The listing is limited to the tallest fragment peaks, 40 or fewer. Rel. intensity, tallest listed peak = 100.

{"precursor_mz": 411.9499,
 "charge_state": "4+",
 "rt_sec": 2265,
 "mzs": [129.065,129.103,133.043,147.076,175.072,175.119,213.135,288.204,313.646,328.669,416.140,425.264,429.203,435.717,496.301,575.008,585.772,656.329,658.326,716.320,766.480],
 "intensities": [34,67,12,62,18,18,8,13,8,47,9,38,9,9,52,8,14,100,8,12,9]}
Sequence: SSTAKDANDVC[Carbamidomethyl]AHIR (0.99)
Chemical formula: C65H109N23O25S
Calculated monoisotopic mass: 1643.7686 Da
Mass error: +1.2 ppm
Explained intensity: 72%
Protein: Triosephosphate isomerase (tpiA, P27876)
Protein's organism: Bacillus subtilis
Precursor neutral mass: 1643.770 Da
Residues whose order the peaks leave open: T3-K5, D6-N8, D9-V10
Identified fragments:
y1 175.12
y2 288.20
y3 425.26
y3++ 213.14
y4 496.30
y5 656.33
y5++ 328.67
y7++ 435.72
y10++ 585.77
b2 175.07
a2 147.08
int. DAND 416.14
immonium C(cam) 133.04

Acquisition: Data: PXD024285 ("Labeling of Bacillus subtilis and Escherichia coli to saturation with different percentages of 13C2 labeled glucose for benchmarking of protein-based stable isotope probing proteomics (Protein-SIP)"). The study covers Escherichia coli and Bacillus subtilis subsp. subtilis 6051-HGW. The sample: strain: ATCC 6051; material: cells; medium: Bacillus minimal medium with glucose; treatment: glucose-2-13C labeling; dose: 0% 13C2 glucose (natural abundance). Digestion of the proteins employed trypsin. Which instrument and fragmentation? Q Exactive Plus and HCD.